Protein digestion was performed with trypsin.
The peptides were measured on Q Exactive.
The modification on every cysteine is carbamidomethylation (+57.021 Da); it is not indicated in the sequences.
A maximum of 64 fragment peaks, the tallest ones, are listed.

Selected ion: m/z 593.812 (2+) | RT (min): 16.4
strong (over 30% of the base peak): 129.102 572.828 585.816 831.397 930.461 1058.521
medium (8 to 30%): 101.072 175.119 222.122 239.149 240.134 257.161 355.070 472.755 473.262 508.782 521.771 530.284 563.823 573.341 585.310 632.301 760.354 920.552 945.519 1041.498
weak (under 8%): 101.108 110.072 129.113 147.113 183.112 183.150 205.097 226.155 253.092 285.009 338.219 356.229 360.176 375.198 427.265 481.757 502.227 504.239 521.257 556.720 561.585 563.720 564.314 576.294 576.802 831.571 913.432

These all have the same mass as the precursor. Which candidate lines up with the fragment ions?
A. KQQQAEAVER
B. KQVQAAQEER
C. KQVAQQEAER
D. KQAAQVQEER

Answer: C, KQVAQQEAER. Matched ions (b and y): 4 for A, 7 for B, 11 for C and 4 for D.

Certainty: very high
Ion assignments:
  101.072 imm. Q
  101.108 a1
  129.113 imm. R
  175.119 y1
  239.149 b2-H2O
  240.134 b2-NH3
  257.161 b2
  338.219 b3-H2O
  356.229 b3
  375.198 y3
  427.265 b4
  504.239 y4
  521.257 y9-NH3 2+
  632.301 y5
  760.354 y6
  831.397 y7
  913.432 y8-NH3
  930.461 y8
  1041.498 y9-NH3
  1058.521 y9